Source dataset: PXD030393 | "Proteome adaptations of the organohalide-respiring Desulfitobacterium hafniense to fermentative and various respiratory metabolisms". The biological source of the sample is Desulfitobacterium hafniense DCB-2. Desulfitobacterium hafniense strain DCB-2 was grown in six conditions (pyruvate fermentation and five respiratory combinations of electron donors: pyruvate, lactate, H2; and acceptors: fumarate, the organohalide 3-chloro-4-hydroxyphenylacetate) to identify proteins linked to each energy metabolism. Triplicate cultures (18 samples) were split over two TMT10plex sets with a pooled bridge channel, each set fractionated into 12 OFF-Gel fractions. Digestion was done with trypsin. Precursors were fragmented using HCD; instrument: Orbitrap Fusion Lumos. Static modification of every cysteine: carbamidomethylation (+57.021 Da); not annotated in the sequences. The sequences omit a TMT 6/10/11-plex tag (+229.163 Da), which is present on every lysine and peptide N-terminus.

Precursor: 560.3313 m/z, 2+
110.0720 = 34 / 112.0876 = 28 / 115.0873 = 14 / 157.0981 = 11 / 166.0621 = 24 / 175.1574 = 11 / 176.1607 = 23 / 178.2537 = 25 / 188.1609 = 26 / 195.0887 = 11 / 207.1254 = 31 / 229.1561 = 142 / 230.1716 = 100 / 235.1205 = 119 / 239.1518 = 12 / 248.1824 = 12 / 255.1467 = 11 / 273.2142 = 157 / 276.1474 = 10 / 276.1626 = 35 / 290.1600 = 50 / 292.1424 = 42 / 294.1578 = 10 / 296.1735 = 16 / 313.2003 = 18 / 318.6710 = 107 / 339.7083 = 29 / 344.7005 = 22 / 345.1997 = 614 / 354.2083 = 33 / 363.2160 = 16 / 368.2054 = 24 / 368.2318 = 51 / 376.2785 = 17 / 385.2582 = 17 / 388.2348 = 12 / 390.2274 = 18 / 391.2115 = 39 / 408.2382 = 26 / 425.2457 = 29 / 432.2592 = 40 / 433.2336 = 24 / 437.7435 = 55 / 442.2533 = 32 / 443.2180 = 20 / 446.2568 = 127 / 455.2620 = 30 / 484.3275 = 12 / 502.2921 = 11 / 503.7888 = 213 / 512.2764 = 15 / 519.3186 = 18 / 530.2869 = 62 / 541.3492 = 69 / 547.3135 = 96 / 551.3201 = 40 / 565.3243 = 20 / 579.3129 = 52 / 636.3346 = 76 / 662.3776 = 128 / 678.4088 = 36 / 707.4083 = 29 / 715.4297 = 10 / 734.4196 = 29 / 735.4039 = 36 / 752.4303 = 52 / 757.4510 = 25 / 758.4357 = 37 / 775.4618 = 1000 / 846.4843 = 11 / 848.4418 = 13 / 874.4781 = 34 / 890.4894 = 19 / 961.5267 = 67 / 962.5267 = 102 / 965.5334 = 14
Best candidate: DPHGVRPL
Assignment confidence: 99%
Could also be: none
Molecular formula: C47[13C]4H83N14[15N]O13
Theoretical neutral mass: 1118.6399 Da
Mass error: +7.2 ppm
Share of listed intensity explained: 68%
Backbone bonds with an ion: 6 of 7
Species: Desulfitobacterium hafniense
Neutral mass: 1118.648 Da
Order not shown by the fragments: P7-L8
Ions assigned: 110.0720 is immonium H | 112.0876 is immonium R-NH3 | 157.0981 is int(GV) | 195.0887 is int(HG) | 207.1254 is int(PH-CO) | 229.1561 is y2 | 230.1716 is whole tag | 235.1205 is int(PH) | 292.1424 is int(PHG) | 294.1578 is int(HGV) | 313.2003 is int(GVR) | 318.6710 is b4^2 | 339.7083 is y6^2 | 345.1997 is b1 | 368.2054 is b5^2 | 368.2318 is y3-NH3 | 385.2582 is y3 | 388.2348 is y7^2 | 391.2115 is int(PHGV) | 437.7435 is b6-NH3^2 | 442.2533 is b2 | 446.2568 is b6^2 | 484.3275 is y4 | 541.3492 is y5 | 547.3135 is int(PHGVR) | 551.3201 is precursor-H2O^2 | 579.3129 is b3 | 636.3346 is b4 | 678.4088 is y6 | 707.4083 is a5 | 735.4039 is b5 | 758.4357 is y7-NH3 | 775.4618 is y7 | 874.4781 is b6-NH3